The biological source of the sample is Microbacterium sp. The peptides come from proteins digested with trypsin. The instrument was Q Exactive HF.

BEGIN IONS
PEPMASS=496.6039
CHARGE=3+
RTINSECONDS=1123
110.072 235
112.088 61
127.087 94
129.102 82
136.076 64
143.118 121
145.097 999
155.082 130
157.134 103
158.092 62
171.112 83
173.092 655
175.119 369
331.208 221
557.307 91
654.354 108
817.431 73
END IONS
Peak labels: a2 = 145.097; b2 = 173.092; y1 = 175.119; y3 = 331.208; b2-18 = 155.082; int. AV-28 = 143.118; y6 = 654.354; y5 = 557.307; int. AV = 171.112; y7 = 817.431; Imm-Y = 136.076; y1-17 = 158.092; Imm-R-17 = 112.088
Sequence: TAVAATRYPPEGVR (prob. 90%)
PTMs: none; Molecular formula: C65H106N20O20; Calculated mass: 1486.7892 Da; Precursor mass error: +0.4 ppm; Share of listed intensity explained: 86%; Bond coverage: 6 of 13; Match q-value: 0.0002; Precursor neutral mass: 1486.790 Da; Order not shown by the fragments: T1-A2, V3-R7, P10-E11, G12-V13